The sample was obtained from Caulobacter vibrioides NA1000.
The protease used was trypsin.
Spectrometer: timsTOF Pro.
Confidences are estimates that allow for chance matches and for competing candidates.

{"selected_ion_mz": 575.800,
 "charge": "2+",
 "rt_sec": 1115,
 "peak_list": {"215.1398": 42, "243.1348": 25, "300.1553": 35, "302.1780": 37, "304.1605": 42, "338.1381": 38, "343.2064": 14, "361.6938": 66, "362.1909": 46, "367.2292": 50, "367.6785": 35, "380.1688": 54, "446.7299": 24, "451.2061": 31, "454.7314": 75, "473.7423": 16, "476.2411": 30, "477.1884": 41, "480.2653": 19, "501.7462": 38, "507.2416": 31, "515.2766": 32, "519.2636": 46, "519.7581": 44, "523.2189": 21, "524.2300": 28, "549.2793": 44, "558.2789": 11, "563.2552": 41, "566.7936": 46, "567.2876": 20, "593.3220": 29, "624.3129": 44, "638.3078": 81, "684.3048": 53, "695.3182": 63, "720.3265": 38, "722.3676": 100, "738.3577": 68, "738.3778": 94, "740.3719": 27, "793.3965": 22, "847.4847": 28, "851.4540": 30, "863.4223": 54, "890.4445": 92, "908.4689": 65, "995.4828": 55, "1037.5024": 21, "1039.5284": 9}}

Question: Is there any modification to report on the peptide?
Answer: No modifications to list.

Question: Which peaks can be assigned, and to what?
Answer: 624.3129 y5+ | 738.3577 y6+ +N | 851.4540 y7+ +L | 908.4689 y8+ +G | 454.7314 y8++ | 1037.5024 y9+ +E | 519.2636 y9++ | 243.1348 b2+ +LE | 300.1553 b3+ +G | 890.4445 y8-H2O+ | 638.3078 b6-NH3+ | 215.1398 a2+ | 566.7936 prec-H2O++ | 567.2876 prec-NH3++ | 380.1688 internal NQH

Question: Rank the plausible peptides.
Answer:
1) LEGLNQHSPR (99%)

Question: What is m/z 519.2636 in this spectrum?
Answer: The m/z 519.2636 peak is y9++, meaning the last 9 residues (EGLNQHSPR), charge 2+.

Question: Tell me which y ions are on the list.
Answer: y5, y6, y7, y8 and y9.

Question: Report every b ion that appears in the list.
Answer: b2 and b3.